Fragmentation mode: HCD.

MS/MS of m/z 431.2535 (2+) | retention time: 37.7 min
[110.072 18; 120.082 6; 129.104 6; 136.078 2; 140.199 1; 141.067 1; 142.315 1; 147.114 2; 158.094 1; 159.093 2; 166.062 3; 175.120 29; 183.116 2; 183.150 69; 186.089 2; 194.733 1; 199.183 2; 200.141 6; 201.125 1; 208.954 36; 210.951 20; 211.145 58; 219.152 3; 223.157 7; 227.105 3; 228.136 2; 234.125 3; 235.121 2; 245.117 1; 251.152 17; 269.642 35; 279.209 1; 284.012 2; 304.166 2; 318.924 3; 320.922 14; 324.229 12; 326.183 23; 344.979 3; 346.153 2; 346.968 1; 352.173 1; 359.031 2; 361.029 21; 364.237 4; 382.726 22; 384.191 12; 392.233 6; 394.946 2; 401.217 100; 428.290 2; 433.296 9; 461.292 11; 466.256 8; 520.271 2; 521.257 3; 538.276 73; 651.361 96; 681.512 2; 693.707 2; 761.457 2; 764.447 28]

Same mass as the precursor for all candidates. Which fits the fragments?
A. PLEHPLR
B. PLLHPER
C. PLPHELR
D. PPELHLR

PLLHPER, option B.

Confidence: firm
Assignments: 110.07 is imm. H; 158.09 is y1-NH3+; 175.12 is y1+; 183.15 is a2+; 211.15 is b2+; 223.16 is int. LH-CO; 227.11 is int. PE; 235.12 is int. HP; 251.15 is int. LH; 269.64 is y4++; 304.17 is y2+; 324.23 is b3+; 326.18 is y5++; 364.24 is int. LLH; 382.73 is y6++; 384.19 is y3-NH3+; 401.22 is y3+; 433.30 is a4+; 461.29 is b4+; 520.27 is y4-H2O+; 538.28 is y4+; 651.36 is y5+; 764.45 is y6+